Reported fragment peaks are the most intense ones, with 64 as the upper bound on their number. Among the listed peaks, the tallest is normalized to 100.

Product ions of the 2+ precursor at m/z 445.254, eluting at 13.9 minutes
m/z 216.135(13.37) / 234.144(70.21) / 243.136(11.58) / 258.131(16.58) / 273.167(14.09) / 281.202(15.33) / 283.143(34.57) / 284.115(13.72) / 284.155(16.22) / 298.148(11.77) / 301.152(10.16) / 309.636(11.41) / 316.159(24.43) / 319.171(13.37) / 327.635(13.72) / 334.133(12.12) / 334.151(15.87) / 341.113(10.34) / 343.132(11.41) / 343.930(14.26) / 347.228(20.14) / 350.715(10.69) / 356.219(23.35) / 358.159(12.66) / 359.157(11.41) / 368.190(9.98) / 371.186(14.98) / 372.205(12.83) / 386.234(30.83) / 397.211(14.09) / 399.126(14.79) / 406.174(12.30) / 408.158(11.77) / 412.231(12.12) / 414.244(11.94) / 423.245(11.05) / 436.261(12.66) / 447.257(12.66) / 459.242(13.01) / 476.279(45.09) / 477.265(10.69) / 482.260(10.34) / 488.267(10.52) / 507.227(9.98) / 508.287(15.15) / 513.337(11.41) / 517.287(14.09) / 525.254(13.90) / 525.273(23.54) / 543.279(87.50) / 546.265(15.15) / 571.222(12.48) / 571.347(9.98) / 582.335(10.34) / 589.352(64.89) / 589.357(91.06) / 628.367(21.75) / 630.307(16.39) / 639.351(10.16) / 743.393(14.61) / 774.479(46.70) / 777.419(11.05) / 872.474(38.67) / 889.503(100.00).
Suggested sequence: DGKLEISK (confident)
Modified residues: none; Molecular formula: C38H68N10O14; Calculated monoisotopic mass: 888.4916 Da; Matched intensity: 48%; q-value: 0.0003; From protein: Superoxide dismutase (BruAb1_0588, Q57EG8); Residues: 134-141; Neutral mass: 888.493 Da; Order not shown by the fragments: G2-K3
Peak identities:
mz,ion
234.144,y2
347.228,y3
476.279,y4
589.357,y5
774.479,y7
301.152,b3
543.279,b5
743.393,b7
372.205,b7++
216.135,y2-H2O
459.242,y4-NH3
571.347,y5-H2O
350.715,y6-NH3++
283.143,b3-H2O
397.211,b4-NH3
525.273,b5-H2O
889.503,parent
356.219,int. LEI

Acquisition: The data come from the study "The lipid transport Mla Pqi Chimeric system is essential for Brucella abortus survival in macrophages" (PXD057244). Source organism: Brucella abortus. Protein cleavage by trypsin. Instrument: timsTOF Pro.